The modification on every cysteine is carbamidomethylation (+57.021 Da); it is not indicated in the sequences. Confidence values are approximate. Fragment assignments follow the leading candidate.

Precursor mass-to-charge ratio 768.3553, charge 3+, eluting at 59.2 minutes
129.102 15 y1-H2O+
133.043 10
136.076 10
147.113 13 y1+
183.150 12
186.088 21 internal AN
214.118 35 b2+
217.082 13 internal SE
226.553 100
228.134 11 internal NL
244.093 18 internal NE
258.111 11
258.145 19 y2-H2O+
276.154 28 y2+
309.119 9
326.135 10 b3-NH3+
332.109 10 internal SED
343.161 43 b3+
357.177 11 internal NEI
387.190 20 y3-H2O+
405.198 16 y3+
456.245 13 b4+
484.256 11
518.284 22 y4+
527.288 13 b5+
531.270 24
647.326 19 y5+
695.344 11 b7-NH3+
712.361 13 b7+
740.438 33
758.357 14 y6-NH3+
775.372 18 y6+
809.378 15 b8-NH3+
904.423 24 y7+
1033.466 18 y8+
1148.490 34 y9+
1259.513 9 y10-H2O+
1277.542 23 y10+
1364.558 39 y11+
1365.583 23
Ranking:
  VNEIANANLSEDEEQELEEK - 99%
PTMs: none | Chemical formula: C94H151N25O42 | Calculated monoisotopic mass: 2302.0448 Da | Error: -0.3 ppm | Matched intensity: 70% | Backbone bonds with an ion: 16 of 19 | Precursor neutral mass: 2302.044 Da | Residues whose order the peaks leave open: V1-N2, N6-A7, N8-L9

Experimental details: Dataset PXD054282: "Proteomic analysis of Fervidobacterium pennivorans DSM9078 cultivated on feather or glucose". Sample origin: Fervidobacterium pennivorans DSM 9078. Experimental condition: strain: DSM 9078; genome: CP003260. Protease: trypsin. The instrument used was Orbitrap Exploris 480.